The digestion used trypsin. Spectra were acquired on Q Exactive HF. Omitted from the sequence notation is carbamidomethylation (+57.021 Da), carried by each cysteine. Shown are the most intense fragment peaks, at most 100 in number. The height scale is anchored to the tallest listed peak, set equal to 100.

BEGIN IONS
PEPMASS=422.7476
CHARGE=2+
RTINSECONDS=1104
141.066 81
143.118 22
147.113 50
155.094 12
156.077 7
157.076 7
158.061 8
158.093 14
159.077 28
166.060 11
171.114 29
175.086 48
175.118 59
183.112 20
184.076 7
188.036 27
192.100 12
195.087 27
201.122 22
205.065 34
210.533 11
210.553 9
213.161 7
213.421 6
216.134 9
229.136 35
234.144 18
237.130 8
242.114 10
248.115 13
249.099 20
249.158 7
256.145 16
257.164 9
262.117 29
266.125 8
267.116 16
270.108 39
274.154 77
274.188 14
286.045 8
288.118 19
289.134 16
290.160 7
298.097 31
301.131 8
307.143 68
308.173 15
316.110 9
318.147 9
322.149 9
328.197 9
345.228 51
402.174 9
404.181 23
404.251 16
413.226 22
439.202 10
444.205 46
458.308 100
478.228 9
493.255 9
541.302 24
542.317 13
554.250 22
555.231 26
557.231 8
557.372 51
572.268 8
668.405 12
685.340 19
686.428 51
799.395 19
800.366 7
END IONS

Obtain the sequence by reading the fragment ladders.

The precursor's neutral mass is 843.481 Da, given m/z 422.7476 and charge 2+.

y series from the C-terminal end, starting value H2O + H+ (19.018):
y1 175.118: +156.100 = R
y2 274.188: +99.070 = V
y3 345.228: +71.040 = A
y4 458.308: +113.080 = L/I
y5 557.372: +99.064 = V
y6 686.428: +129.056 = E
Beyond the last y ion, up to the whole peptide (MH+): 158.06 = a gap, perhaps A + S, or G + T

b ladder (N-terminus first), start = proton (1.007):
b2 159.077: +158.070 = a gap, perhaps A + S, or G + T
b3 288.118: +129.041 = E

Sequence with mass gaps: [158.070 Da]EVLAVR. Read L as L or I.

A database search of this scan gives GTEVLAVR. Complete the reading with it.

158.070 Da is GT, whose residues add up to 158.069.
Total: 843.481 Da calculated, 843.481 Da from the precursor.

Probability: 99%
Fragment annotation: 458.308 = y4, 141.066 = b2-H2O, 175.118 = y1, 557.372 = y5, 686.428 = y6, 345.228 = y3, 270.108 = b3-H2O, 159.077 = b2, 288.118 = b3, 158.093 = y1-NH3, 274.188 = y2, 668.405 = y6-H2O, 257.164 = y2-NH3, 328.197 = y3-NH3